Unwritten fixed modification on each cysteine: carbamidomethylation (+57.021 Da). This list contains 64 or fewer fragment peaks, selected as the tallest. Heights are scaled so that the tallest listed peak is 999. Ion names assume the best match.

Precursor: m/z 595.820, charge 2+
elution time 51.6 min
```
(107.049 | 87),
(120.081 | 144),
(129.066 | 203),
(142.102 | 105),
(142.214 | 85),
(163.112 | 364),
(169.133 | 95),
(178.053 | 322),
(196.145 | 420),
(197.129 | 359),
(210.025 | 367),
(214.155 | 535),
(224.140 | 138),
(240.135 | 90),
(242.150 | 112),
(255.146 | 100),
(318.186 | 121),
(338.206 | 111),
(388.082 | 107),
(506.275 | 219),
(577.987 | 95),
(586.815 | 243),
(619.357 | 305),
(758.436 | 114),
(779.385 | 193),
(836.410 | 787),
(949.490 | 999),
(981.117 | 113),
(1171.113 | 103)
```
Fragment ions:
120.08	immonium F
214.16	a2
224.14	b2-H2O
242.15	b2
255.15	y2-NH3
338.21	b3-NH3
506.28	y4
586.82	precursor-H2O++
619.36	y5
779.39	y6
836.41	y7
949.49	y8
Putative peptide: QILGCLFSPR
Assignment confidence: high, 99%
Alternatives: nothing close
Elemental formula: C53H87N15O14S | Calculated mass: 1189.6278 Da | Intensity explained: 55% | Bonds covered: 5 of 9 | Measured neutral mass: 1189.625 Da | Order not fixed by the main ion series: Q1-I2, F7-R10

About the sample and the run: Digested with trypsin. Instrument and fragmentation method: Q Exactive, HCD.